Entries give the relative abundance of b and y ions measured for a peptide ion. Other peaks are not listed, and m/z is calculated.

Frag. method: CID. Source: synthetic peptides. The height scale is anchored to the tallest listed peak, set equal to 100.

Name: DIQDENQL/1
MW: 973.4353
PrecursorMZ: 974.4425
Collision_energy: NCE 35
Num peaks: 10
357.177 2 b3+
374.203 3 y3+
472.204 2 b4+
503.246 1 y4+
601.246 16 b5+
618.273 7 y5+
715.289 21 b6+
746.332 15 y6+
843.348 100 b7+
859.416 1 y7+

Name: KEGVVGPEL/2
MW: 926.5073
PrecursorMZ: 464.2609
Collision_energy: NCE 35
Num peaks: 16
132.102 2 y1+
258.145 7 b2+
261.145 6 y2+
315.166 1 b3+
334.192 2 b7++
358.197 17 y3+
398.714 18 b8++
414.235 45 b4+
415.219 96 y4+
513.303 100 b5+
514.287 65 y5+
570.325 20 b6+
613.356 1 y6+
667.377 10 b7+
670.377 6 y7+
796.420 57 b8+

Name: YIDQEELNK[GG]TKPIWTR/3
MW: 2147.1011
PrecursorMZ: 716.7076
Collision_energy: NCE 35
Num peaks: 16
277.155 4 b2+
392.182 2 b3+
520.240 1 b4+
572.335 2 y8++
629.357 6 y9++
649.283 1 b5+
672.383 15 y5+
674.823 2 b10++
685.899 4 y10++
738.870 2 b11++
750.420 6 y11++
814.941 9 y12++
878.971 5 y13++
936.978 100 b14++
993.026 1 y15++
1348.638 1 b10+

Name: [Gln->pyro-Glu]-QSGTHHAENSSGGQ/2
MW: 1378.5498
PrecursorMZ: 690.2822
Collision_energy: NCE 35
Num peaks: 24
204.098 3 y2+
256.093 3 b3+
261.119 17 y3+
348.151 49 y4+
357.140 1 b4+
435.183 69 y5+
473.194 5 b9++
516.710 49 b10++
549.226 100 y6+
560.226 7 b11++
588.737 10 b12++
617.248 4 b13++
631.258 66 b6+
634.766 19 y13++
678.269 3 y7+
702.295 8 b7+
749.306 86 y8+
831.338 67 b8+
945.381 52 b9+
1032.413 23 b10+
1119.445 22 b11+
1176.466 12 b12+
1181.493 2 y12+
1268.525 3 y13+

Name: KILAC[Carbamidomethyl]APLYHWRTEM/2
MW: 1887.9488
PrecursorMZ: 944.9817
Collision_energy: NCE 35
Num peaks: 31
355.270 1 b3+
426.307 4 b4+
511.729 1 y7++
536.250 15 y4+
568.271 2 y8++
586.338 5 b5+
616.798 4 y9++
652.316 2 y10++
657.375 16 b6+
722.329 29 y5+
732.332 6 y11++
754.428 2 b7+
755.411 7 b12++
767.850 9 y12++
805.935 7 b13++
824.392 30 y13++
859.388 37 y6+
867.512 9 b8+
870.456 48 b14++
880.934 54 y14++
1022.451 22 y7+
1030.575 16 b9+
1135.535 4 y8+
1167.634 21 b10+
1232.588 100 y9+
1303.625 34 y10+
1353.714 11 b11+
1463.656 25 y11+
1534.693 18 y12+
1647.777 7 y13+
1760.861 1 y14+

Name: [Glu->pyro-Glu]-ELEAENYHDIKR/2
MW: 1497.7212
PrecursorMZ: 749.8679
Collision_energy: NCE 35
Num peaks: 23
225.123 5 b2+
303.214 14 y2+
354.166 26 b3+
416.298 59 y3+
425.203 19 b4+
473.249 25 y7++
531.325 56 y4+
537.770 12 y8++
554.246 10 b5+
573.289 86 y9++
598.765 4 b10++
637.810 13 y10++
662.812 4 b11++
668.384 100 y5+
694.352 5 y11++
831.447 83 y6+
945.490 67 y7+
968.411 26 b8+
1074.533 21 y8+
1083.438 64 b9+
1145.570 6 y9+
1196.522 28 b10+
1324.617 30 b11+

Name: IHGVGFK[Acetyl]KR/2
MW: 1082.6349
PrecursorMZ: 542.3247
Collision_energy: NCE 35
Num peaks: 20
175.119 5 y1+
251.150 37 b2+
303.214 2 y2+
308.172 10 b3+
339.208 2 y5++
388.742 2 y6++
391.221 2 b7++
407.240 19 b4+
417.253 8 y7++
455.269 2 b8++
464.262 11 b5+
473.319 3 y3+
485.783 73 y8++
611.330 4 b6+
620.388 4 y4+
677.409 26 y5+
776.478 9 y6+
781.436 3 b7+
833.499 100 y7+
909.531 9 b8+

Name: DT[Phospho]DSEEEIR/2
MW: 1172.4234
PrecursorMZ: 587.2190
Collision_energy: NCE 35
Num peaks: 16
175.119 22 y1+
288.203 25 y2+
297.048 8 b2+
338.169 2 y5++
412.075 12 b3+
417.246 23 y3+
499.107 13 b4+
529.706 100 y8++
546.288 41 y4+
628.150 6 b5+
675.331 20 y5+
757.192 7 b6+
762.363 22 y6+
877.390 18 y7+
886.235 9 b7+
999.319 12 b8+

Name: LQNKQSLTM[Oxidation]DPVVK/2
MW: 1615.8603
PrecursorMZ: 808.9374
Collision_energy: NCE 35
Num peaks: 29
242.150 2 b2+
246.181 4 y2+
345.250 2 y3+
356.193 6 b3+
442.302 100 y4+
457.259 2 b8++
484.288 8 b4+
557.329 12 y5+
588.290 4 b10++
612.346 23 b5+
631.345 8 y11++
636.816 4 b11++
686.350 12 b12++
688.366 33 y12++
699.378 10 b6+
704.365 12 y6+
735.885 40 b13++
752.395 10 y13++
812.462 4 b7+
913.510 10 b8+
918.496 12 y8+
1005.529 38 y9+
1060.546 10 b9+
1133.587 31 y10+
1175.573 98 b10+
1261.682 6 y11+
1371.694 10 b12+
1375.725 10 y12+
1470.762 8 b13+